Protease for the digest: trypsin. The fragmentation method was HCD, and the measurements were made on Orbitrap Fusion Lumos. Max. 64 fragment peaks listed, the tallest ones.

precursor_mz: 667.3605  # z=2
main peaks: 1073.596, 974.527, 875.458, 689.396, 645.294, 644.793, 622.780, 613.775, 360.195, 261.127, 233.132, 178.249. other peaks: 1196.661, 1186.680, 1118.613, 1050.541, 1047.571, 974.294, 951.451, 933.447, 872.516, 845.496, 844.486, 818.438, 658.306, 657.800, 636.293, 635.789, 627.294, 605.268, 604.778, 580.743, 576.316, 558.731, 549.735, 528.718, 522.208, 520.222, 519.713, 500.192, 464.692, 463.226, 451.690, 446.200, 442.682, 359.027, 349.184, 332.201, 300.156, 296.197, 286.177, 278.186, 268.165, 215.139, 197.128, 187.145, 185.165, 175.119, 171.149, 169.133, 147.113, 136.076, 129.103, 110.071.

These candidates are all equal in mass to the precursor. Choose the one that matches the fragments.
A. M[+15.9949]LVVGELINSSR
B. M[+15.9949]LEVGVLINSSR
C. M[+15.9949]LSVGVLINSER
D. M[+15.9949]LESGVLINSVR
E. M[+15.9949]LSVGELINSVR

Chosen: A (M[+15.9949]LVVGELINSSR).

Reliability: 0.99
Peak identities: 175.119 (y1); 197.128 (b2-CH4SO); 233.132 (a2); 261.127 (b2); 296.197 (b3-CH4SO); 300.156 (GEL internal); 332.201 (a3); 349.184 (y3); 360.195 (b3); 446.200 (y4-NH3); 463.226 (y4); 576.316 (y5); 689.396 (y6); 818.438 (y7); 875.458 (y8); 974.527 (y9); 1073.596 (y10); 1186.680 (y11)